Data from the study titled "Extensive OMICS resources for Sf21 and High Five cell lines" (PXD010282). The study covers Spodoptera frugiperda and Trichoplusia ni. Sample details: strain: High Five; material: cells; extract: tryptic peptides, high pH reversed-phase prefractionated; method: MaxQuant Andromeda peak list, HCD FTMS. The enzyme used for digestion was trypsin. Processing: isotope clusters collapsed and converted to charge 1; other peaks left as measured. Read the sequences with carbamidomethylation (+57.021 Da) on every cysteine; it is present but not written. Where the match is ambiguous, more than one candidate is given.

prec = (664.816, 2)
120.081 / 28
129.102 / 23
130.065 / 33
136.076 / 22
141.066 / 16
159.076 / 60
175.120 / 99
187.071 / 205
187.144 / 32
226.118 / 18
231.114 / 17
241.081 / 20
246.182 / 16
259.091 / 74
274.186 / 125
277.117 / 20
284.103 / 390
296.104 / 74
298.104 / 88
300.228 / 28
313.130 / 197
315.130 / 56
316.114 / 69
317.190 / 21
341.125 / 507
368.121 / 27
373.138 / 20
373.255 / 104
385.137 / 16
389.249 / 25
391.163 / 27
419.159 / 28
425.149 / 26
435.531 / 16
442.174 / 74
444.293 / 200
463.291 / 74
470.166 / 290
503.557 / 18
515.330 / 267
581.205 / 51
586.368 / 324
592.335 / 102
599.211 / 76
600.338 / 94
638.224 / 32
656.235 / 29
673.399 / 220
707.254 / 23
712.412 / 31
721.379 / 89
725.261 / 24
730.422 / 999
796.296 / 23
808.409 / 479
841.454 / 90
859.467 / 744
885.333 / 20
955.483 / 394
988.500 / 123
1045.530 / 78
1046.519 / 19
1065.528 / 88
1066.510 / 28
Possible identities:
  D(-h2o)WGEEGSAAAVVR, probability 0.45
  WD(-h2o)GEEGSAAAVVR, probability 0.30
  anything else, probability 0.25
The order of two neighbouring residues is in doubt.
Neutral mass: 1327.617 Da
Ions assigned for the first candidate:
120.081 / 28 [?]
129.102 / 23 [?]
130.065 / 33 [?]
136.076 / 22 [?]
141.066 / 16 [internal SA-H2O]
159.076 / 60 [internal SA]
175.120 / 99 [y1]
187.071 / 205 [internal GE]
187.144 / 32 [?]
226.118 / 18 [?]
231.114 / 17 [?]
241.081 / 20 [internal EE-H2O]
246.182 / 16 [?]
259.091 / 74 [internal EE]
274.186 / 125 [y2]
277.117 / 20 [?]
284.103 / 390 [b2]
296.104 / 74 [?]
298.104 / 88 [internal GEE-H2O]
300.228 / 28 [?]
313.130 / 197 [a3]
315.130 / 56 [?]
316.114 / 69 [internal GEE]
317.190 / 21 [?]
341.125 / 507 [b3]
368.121 / 27 [?]
373.138 / 20 [internal GEEG]
373.255 / 104 [y3]
385.137 / 16 [?]
389.249 / 25 [?]
391.163 / 27 [?]
419.159 / 28 [?]
425.149 / 26 [?]
435.531 / 16 [?]
442.174 / 74 [a4]
444.293 / 200 [y4]
463.291 / 74 [?]
470.166 / 290 [b4]
503.557 / 18 [?]
515.330 / 267 [y5]
581.205 / 51 [b5-H2O]
586.368 / 324 [y6]
592.335 / 102 [?]
599.211 / 76 [b5]
600.338 / 94 [?]
638.224 / 32 [b6-H2O]
656.235 / 29 [b6]
673.399 / 220 [y7]
707.254 / 23 [?]
712.412 / 31 [y8-H2O]
721.379 / 89 [?]
725.261 / 24 [b7-H2O]
730.422 / 999 [y8]
796.296 / 23 [b8-H2O]
808.409 / 479 [?]
841.454 / 90 [y9-H2O]
859.467 / 744 [y9]
885.333 / 20 [b9]
955.483 / 394 [?]
988.500 / 123 [y10]
1045.530 / 78 [y11]
1046.519 / 19 [?]
1065.528 / 88 [?]
1066.510 / 28 [?]